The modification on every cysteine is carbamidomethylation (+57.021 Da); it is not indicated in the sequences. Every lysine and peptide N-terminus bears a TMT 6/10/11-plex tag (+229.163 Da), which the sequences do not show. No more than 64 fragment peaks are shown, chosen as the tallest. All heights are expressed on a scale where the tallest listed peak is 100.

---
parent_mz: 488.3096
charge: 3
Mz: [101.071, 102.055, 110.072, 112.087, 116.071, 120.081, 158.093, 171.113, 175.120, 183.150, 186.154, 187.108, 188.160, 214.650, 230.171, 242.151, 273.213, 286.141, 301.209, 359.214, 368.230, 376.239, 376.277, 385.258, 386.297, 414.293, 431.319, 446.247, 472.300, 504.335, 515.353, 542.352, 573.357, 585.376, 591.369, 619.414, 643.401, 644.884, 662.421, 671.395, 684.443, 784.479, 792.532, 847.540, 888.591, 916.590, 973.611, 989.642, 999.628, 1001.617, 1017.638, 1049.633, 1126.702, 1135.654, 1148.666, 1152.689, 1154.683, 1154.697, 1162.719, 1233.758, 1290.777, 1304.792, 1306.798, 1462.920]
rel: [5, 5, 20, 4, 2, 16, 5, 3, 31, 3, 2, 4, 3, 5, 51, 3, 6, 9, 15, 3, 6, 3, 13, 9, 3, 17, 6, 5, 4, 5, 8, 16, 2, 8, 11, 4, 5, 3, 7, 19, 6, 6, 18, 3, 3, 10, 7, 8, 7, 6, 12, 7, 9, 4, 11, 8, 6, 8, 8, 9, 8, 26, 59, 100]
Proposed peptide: AIQERLFK [0.80]; or AIQELRFK [0.20]
Precursor neutral mass: 1461.907 Da
Marked peaks for the leading candidate:
Imm-Q 101.071
Imm-E 102.055
Imm-R-NH3 112.087
Imm-F 120.081
cleaved tag 230.171
a1 273.213
b1 301.209
y1 376.277
a2 386.297
b2 414.293
b3 542.352
a4 643.401
b4 671.395
y4 792.532
y6 1049.633
y7 1162.719
p 1462.920

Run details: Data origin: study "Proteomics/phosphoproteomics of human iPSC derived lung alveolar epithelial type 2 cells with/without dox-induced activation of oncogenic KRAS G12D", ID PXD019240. The sample analysed here came from Homo sapiens. Sample details: strain: iPSC line with NKX2-1 GFP and SFTPC tdTomato reporters; material: iPSC-derived alveolar epithelial type 2 cells; genotype: doxycycline-inducible KRAS G12D in AAVS1; extract: whole proteome; tmt mix: doxycycline vs vehicle. The proteins underwent trypsin digestion. Spectra were acquired on Q Exactive HF-X. Note that fragments of known charge are reported as if singly charged.